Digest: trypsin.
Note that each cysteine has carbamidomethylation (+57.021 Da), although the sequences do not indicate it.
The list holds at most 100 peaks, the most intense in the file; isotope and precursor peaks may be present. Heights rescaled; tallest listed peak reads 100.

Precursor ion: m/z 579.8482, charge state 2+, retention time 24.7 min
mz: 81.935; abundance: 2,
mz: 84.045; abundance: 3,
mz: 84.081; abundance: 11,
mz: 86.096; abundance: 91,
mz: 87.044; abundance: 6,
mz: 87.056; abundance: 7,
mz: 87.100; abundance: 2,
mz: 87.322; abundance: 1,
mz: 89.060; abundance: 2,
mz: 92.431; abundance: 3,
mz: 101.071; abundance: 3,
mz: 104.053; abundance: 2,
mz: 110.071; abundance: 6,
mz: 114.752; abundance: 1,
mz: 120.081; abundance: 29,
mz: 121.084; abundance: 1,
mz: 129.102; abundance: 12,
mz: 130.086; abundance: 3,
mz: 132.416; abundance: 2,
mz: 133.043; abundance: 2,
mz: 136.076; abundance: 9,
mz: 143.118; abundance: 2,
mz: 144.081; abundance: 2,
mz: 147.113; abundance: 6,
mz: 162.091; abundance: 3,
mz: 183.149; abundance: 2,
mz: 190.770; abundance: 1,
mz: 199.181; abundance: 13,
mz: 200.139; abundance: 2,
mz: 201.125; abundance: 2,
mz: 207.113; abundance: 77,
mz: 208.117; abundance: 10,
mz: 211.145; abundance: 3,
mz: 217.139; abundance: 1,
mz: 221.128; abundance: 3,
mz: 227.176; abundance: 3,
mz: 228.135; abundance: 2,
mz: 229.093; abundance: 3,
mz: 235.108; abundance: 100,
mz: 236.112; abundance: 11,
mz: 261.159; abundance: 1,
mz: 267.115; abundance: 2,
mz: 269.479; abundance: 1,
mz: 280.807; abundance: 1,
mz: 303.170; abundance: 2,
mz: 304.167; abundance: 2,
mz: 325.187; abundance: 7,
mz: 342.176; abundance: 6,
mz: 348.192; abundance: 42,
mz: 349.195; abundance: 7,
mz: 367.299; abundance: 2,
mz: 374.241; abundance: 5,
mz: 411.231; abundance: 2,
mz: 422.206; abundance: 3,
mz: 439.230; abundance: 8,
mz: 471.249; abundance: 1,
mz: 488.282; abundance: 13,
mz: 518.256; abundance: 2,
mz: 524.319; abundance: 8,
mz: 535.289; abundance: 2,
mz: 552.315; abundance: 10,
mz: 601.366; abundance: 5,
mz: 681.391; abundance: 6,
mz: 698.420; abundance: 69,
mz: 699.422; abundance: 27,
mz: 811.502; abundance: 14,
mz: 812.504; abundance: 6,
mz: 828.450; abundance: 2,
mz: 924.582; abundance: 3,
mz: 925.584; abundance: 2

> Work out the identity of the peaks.
147.113 y1, 374.241 y3, 488.282 y4, 601.366 y5, 698.420 y6, 811.502 y7, 924.582 y8, 235.108 b2, 348.192 b3, 129.102 y1-H2O, 130.086 y1-NH3, 681.391 y6-NH3, 207.113 a2, 183.149 int(LP-CO), 199.181 int(LL-CO), 200.139 int(LN-CO), 211.145 int(LP), 227.176 int(LL), 228.135 int(LN), 229.093 int(NN), 261.159 int(FL), 325.187 int(PLN), 342.176 int(LNN), 439.230 int(PLNN), 552.315 int(PLNNL), 84.081 imm(K-NH3), 86.096 imm(L/I), 87.056 imm(N), 120.081 imm(F), 87.100 imm(L/I) 13C, 121.084 imm(F) 13C, 208.117 a2 13C, 236.112 b2 13C, 349.195 b3 13C, 699.422 y6 13C, 812.504 y7 13C, 925.584 y8 13C

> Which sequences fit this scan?
SFLLPLNNLK
Estimated confidence: near certain

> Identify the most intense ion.
Assignment for m/z 235.108: b2, i.e. the first 2 residues (SF), charge 1+.

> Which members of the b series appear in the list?
b2 and b3.

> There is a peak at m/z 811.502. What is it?
mz=811.502; ion=y7; description=the last 7 residues (LPLNNLK), charge 1+